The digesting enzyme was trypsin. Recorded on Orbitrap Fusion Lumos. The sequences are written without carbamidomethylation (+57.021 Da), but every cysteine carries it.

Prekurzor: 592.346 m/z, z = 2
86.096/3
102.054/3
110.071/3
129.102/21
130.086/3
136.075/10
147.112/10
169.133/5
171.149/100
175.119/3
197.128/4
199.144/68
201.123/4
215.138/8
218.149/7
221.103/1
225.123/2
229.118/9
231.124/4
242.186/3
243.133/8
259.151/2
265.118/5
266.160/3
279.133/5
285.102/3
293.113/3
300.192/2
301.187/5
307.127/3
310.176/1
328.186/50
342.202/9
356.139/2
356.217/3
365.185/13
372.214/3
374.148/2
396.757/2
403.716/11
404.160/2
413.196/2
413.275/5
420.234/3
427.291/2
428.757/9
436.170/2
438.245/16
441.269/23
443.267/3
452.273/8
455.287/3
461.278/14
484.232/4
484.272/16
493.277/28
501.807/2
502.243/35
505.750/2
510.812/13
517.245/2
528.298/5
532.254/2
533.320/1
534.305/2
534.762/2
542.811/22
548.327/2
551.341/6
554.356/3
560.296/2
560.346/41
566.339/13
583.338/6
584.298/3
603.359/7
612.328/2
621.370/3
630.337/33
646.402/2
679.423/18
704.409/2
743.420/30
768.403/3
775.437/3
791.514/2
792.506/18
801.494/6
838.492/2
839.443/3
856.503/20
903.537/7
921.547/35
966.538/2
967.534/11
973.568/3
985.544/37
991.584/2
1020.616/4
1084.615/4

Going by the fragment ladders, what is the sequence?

The precursor ion (m/z 592.346, charge 2+) has a neutral mass of 1182.677 Da.

Here is the y series, read from the C-terminus and starting from water plus a proton (19.018):
y1 147.112: +128.094 = K
y2 218.149: +71.037 = A
y3 365.185: +147.036 = M(+15.99)
y4 502.243: +137.058 = H
y5 630.337: +128.094 = K
y6 743.420: +113.083 = L/I
y7 856.503: +113.083 = L/I
y8 985.544: +129.041 = E
y9 1084.615: +99.071 = V
How far from the last y ion to MH+? 99.07 = V

b series, read from the N-terminus, beginning at a proton (1.007):
b2 199.144: +198.137 = a mass that would fit V + V
b3 328.186: +129.042 = E
b4 441.269: +113.083 = L/I
b5 554.356: +113.087 = L/I
b ion 966.538: +412.182 = an unread stretch
From: last b ion; to: whole peptide (MH+ - H2O); difference: 199.14 = a gap that fits A + K (order open)

Peptide matched to the spectrum: VVELIKHM[+15.9949]AK, computed mass 1182.679 Da. The mass differences alone cannot distinguish L from I.

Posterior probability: 99%
Matched peaks: 86.096 [Imm-L/I] | 102.054 [Imm-E] | 110.071 [Imm-H] | 129.102 [y1-H2O] | 130.086 [y1-NH3] | 147.112 [y1] | 171.149 [a2] | 199.144 [b2] | 201.123 [y2-NH3] | 215.138 [int EL-CO] | 218.149 [y2] | 225.123 [int EL-H2O] | 229.118 [int VE] | 242.186 [int IK] | 243.133 [int EL] | 266.160 [int KH] | 285.102 [int HM[+15.9949]] | 300.192 [a3] | 301.187 [y3-CH4SO] | 310.176 [b3-H2O] | 328.186 [b3] | 342.202 [int VEL] | 356.139 [int HM[+15.9949]A] | 356.217 [int ELI] | 365.185 [y3] | 372.214 [y6 2+] | 396.757 [y7-CH4SO 2+] | 413.196 [int KHM[+15.9949]] | 413.275 [a4] | 428.757 [y7 2+] | 438.245 [y4-CH4SO] | 441.269 [b4] | 455.287 [int VELI] | 461.278 [y8-CH4SO 2+] | 484.232 [y4-H2O] | 484.272 [y8-H2O 2+] | 493.277 [y8 2+] | 502.243 [y4] | 510.812 [y9-CH4SO 2+] | 542.811 [y9 2+] | 554.356 [b5] | 560.346 [parent-CH4SO 2+] | 566.339 [y5-CH4SO] | 583.338 [parent-H2O 2+] | 630.337 [y5] | 679.423 [y6-CH4SO] | 743.420 [y6] | 792.506 [y7-CH4SO] | 801.494 [b7-H2O] | 856.503 [y7] | 921.547 [y8-CH4SO] | 966.538 [b8] | 967.534 [y8-H2O] | 985.544 [y8] | 1020.616 [y9-CH4SO] | 1084.615 [y9]